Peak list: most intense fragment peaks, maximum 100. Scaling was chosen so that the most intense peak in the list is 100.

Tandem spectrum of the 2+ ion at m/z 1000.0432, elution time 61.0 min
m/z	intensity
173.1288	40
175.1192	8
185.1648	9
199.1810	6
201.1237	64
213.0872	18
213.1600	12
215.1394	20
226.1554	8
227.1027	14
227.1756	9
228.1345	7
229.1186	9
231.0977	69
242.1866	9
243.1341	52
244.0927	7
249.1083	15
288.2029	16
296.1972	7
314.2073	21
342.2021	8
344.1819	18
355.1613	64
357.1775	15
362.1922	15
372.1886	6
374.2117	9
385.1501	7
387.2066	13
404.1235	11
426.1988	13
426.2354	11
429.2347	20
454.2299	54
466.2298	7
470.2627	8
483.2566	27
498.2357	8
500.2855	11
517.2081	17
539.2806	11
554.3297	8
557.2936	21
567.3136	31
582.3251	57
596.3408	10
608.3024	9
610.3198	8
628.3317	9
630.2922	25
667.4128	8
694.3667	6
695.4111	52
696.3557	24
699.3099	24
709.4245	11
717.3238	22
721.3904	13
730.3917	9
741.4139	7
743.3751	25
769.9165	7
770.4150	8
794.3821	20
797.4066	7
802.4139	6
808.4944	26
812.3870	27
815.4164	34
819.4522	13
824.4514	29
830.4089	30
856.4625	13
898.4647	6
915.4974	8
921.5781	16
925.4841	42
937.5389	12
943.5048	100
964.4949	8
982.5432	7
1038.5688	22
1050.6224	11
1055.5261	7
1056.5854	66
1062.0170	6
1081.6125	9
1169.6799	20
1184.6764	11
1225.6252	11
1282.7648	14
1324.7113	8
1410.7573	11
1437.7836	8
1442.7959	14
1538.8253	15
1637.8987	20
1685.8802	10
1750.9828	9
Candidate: SLLDQC[+57.0215]LLLKPEQVIET (prob. 99%)
Molecular formula: C88H151N21O29S
Precursor error: +0.6 ppm
Share of listed intensity explained: 62%
Bonds covered: 12 of 16
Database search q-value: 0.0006
Protein: NAD-reducing hydrogenase HoxS subunit alpha (hoxF, P22317)
Position in protein: 195-211
Taxon: Cupriavidus necator
Residues whose order the peaks leave open: S1-L2, P11-E12, E16-T17
Annotation: a2 at 173.13 | internal VI-CO at 185.16 | internal LL-CO at 199.18 | b2 at 201.12 | internal VI at 213.16 | internal IE-CO at 215.14 | internal KP at 226.16 | internal PE at 227.10 | internal LL at 227.18 | internal QV at 228.13 | internal LD at 229.12 | y2-H2O at 231.10 | internal LK at 242.19 | internal IE at 243.13 | internal DQ at 244.09 | y2 at 249.11 | b3-H2O at 296.20 | b3 at 314.21 | internal LLD at 342.20 | y3-H2O at 344.18 | internal PEQ at 355.16 | internal LDQ at 357.18 | y3 at 362.19 | internal C[+57.0215]LL at 387.21 | internal DQC[+57.0215] at 404.12 | b4 at 429.23 | internal PEQV at 454.23 | internal LLDQ at 470.26 | internal KPEQ at 483.26 | internal LDQC[+57.0215] at 517.21 | b5-H2O at 539.28 | b5 at 557.29 | internal PEQVI at 567.31 | internal PEQVIE at 696.36 | b6-H2O at 699.31 | b6 at 717.32 | b13²⁺ at 769.92 | b13²⁺ iso1 at 770.42 | y7-H2O at 797.41 | a7 at 802.41 | y7 at 815.42 | b14²⁺ at 819.45 | b7 at 830.41 | b8-H2O at 925.48 | b9-H2O at 1038.57 | b9 at 1056.59 | y10 at 1169.68 | b10 at 1184.68 | y11 at 1282.76 | b12 at 1410.76 | y12 at 1442.80 | b13 at 1538.83 | b14 at 1637.90 | y14 at 1685.88 | b15 at 1750.98

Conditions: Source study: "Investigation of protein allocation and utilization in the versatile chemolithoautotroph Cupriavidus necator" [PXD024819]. Derived from Cupriavidus necator H16. Conditions of this sample: strain: H16 (DSM 428); genome: GCA_000009285.2; material: whole cells; setting: chemostat steady state; medium: minimal medium, ammonium limitation (fructose carbon source); dilution rate: 0.25 per hour. The peptides result from digestion with trypsin. Mass spectrometer: Q Exactive HF. Fragmentation method: HCD.